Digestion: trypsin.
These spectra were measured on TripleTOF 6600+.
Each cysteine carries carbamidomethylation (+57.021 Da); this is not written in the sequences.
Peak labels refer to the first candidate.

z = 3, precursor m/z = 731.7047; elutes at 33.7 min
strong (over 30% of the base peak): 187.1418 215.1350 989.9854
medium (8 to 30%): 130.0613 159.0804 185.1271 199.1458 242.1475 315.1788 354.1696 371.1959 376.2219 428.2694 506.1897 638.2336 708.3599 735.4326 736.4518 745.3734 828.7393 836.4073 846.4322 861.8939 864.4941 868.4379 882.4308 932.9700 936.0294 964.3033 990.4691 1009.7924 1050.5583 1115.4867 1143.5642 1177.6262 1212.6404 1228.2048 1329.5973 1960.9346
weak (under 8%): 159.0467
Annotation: 735.43 y6; 864.49 y7; 1050.56 y8; 868.44 y14 2+; 932.97 y15 2+; 989.99 y16 2+; 215.14 b2; 1143.56 b10; 1329.60 b11; 1960.93 y16-H2O; 187.14 a2; 242.15 int LQ
Top candidate: TLNEFSHSLNWESFILQK
Certainty: 0.90
Runners-up: none
Molecular formula: C101H149N25O30 | Calculated mass: 2192.0902 Da | Precursor mass error: +0.9 ppm | Explained intensity: 48% | Bond coverage: 6 of 17 | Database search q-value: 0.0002 | Measured neutral mass: 2192.092 Da | Stretches of unproven order: T1-L2, F5-N10, S13-K18